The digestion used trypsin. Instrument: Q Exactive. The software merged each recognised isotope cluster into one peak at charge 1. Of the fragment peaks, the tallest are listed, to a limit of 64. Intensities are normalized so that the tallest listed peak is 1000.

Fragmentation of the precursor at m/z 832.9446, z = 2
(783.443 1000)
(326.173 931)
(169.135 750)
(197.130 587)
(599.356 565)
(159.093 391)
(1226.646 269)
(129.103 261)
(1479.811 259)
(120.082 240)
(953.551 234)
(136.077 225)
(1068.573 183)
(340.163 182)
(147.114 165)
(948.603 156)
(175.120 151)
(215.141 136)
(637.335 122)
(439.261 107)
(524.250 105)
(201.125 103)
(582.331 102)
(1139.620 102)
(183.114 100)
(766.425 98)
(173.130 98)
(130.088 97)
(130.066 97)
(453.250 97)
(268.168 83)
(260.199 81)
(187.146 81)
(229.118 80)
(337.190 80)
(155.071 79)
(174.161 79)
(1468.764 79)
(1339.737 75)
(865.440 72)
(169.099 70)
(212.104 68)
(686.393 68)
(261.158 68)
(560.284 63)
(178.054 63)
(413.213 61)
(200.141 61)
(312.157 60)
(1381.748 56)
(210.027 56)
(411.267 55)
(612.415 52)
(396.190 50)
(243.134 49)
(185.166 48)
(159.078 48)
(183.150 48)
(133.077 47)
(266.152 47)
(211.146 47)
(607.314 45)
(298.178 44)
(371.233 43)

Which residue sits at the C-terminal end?
Residue: lysine (K).

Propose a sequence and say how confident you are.
1. PVEISADGLPSPNQLK - 99%

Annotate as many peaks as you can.
129.103 y1-H2O
130.088 y1-NH3
147.114 y1
159.078 SA internal
169.135 a2
173.130 IS-CO internal
183.114 IS-H2O internal
183.150 LP-CO internal
197.130 b2
201.125 IS internal
211.146 LP internal
212.104 PN internal
215.141 EI-CO internal
229.118 VE internal
243.134 EI internal
260.199 y2
268.168 GLP internal
298.178 a3
326.173 b3
340.163 PNQ internal
371.233 y3-NH3
396.190 PSPN internal
439.261 b4
453.250 PNQL internal
524.250 PSPNQ internal
582.331 y5-NH3
599.356 y5
637.335 PSPNQL internal
686.393 y6
766.425 y7-NH3
783.443 y7
953.551 y9
1068.573 y10
1139.620 y11
1226.646 y12
1339.737 y13
1468.764 y14

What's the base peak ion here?
The peak at m/z 783.443 is the ion y7, which here means the last 7 residues (PSPNQLK), charge 1+.

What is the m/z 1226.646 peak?
Identity of m/z 1226.646: y12 - the last 12 residues (SADGLPSPNQLK), charge 1+.

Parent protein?
1-phosphatidylinositol 4,5-bisphosphate phosphodiesterase gamma-1 (PLCG1, P19174), residues 441 to 456.

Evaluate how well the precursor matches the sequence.
The calculated value is m/z 832.9463, and the resulting error is -2.1 ppm.